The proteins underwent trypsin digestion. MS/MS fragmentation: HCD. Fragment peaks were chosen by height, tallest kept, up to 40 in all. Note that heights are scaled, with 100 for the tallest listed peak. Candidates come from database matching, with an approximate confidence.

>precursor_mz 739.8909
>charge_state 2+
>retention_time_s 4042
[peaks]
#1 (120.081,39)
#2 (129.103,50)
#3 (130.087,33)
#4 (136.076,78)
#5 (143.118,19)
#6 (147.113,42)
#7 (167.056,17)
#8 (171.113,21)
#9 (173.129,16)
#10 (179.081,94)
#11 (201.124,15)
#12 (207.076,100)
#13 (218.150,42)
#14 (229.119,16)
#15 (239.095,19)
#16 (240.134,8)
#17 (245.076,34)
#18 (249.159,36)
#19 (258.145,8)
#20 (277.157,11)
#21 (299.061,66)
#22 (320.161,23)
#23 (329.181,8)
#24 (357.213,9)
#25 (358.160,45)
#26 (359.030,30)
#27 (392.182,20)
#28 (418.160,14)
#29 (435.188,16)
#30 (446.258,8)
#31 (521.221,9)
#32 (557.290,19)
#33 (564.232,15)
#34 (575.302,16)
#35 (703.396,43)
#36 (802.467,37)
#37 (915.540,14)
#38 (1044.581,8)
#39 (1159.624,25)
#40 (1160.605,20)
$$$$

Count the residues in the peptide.
Its length is 12 residues.

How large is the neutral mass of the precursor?
That works out to 1477.767 Da: (m/z − 1.00728) × 2.

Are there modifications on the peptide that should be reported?
Yes, record carbamylation on the N-terminus.

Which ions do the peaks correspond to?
{"129.10": "y1-H2O", "130.09": "y1-NH3", "136.08": "Imm-Y", "147.11": "y1", "179.08": "a1", "201.12": "y2-NH3", "207.08": "b1", "218.15": "y2", "229.12": "internal-LD", "240.13": "internal-KE-H2O", "245.08": "internal-DE", "258.15": "internal-KE", "320.16": "b2", "329.18": "y3-H2O", "357.21": "internal-VKE", "358.16": "internal-LDE", "435.19": "b3", "446.26": "y4", "557.29": "y5-H2O", "564.23": "b4", "575.30": "y5", "703.40": "y6", "802.47": "y7", "915.54": "y8", "1044.58": "y9", "1159.62": "y10"}

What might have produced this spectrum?
1. (carb)-YLDEIVKEVEAK, high

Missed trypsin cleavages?
The number of missed sites is 1: after K7.

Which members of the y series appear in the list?
y1, y2, y4, y5, y6, y7, y8, y9 and y10.

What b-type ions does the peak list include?
b1, b2, b3 and b4.

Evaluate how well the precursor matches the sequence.
Using the theoretical m/z of 739.8905, one obtains an error of +0.6 ppm.